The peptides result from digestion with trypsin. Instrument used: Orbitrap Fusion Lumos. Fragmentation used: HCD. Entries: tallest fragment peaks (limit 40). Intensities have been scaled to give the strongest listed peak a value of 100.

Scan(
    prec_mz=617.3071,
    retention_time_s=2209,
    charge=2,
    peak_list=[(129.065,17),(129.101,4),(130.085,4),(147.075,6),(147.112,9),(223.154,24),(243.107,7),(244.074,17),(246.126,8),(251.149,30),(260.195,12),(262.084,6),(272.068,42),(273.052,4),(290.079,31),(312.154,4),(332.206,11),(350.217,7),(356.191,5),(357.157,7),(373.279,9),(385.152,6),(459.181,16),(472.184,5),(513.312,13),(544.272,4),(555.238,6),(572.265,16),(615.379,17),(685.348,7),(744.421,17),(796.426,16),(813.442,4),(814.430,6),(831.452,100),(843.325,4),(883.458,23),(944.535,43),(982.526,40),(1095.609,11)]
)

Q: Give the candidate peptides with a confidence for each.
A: EC[Carbamidomethyl]ISENQILK (prob. 0.99)

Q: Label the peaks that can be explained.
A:
y1 147.112
y2 260.195
y3 373.279
y5 615.379
y6 744.421
y7 831.452
y8 944.535
b2 290.079
y1-H2O 129.101
y1-NH3 130.085
y7-H2O 813.442
y7-NH3 814.430
y9-NH3^2+ 544.272
b2-H2O 272.068
b3-H2O 385.152
b4-H2O 472.184
b7-H2O 843.325
a2 262.084
int. NQ 243.107
int. NQI 356.191
int. SENQ 459.181